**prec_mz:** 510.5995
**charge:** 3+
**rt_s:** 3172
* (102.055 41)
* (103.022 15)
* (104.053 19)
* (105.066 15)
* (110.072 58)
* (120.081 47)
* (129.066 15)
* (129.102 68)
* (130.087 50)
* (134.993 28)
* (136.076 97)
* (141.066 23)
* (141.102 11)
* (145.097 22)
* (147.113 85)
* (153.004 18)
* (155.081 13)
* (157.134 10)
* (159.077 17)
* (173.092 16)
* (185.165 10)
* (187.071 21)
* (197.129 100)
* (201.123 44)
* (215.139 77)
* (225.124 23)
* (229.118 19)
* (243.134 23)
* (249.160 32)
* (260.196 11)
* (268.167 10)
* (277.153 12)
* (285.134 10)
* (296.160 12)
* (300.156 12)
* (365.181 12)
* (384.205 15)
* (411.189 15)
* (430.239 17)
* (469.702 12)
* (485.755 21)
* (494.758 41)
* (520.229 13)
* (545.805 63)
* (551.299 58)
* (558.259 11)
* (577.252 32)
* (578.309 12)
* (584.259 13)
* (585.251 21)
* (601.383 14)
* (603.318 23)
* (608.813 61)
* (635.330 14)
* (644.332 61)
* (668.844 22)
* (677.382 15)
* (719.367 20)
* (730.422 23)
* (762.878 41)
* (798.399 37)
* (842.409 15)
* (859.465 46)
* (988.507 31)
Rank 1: ELADLEEENRALK, 0.99
Modifications: none; Formula: C64H108N18O25; Theoretical neutral mass: 1528.7733 Da; Bond coverage: 9 of 12; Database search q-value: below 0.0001; Source protein: Cytospin-B (Specc1, Q5SXY1); Position in protein: 238-250
Identified fragments: 102.055 (a1); 129.102 (y1-H2O); 130.087 (y1-NH3); 147.113 (y1); 215.139 (a2); 225.124 (b2-H2O); 243.134 (b2); 260.196 (y2); 296.160 (b3-H2O); 300.156 (internal-LAD); 411.189 (b4-H2O); 430.239 (y7++); 485.755 (y8-H2O++); 494.758 (y8++); 551.299 (y9++); 601.383 (y5); 608.813 (y10++); 635.330 (y11-H2O++); 644.332 (y11++); 730.422 (y6); 859.465 (y7); 988.507 (y8)

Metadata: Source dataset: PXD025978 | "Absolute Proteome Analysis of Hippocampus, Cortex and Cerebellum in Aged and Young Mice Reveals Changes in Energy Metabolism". The sample was prepared from Mus musculus. Sample conditions: strain: C57BL/10J; extract: SDS lysate, MED FASP LysC and trypsin digest. The proteins underwent trypsin digestion. Run on Q Exactive HF, fragmented with HCD.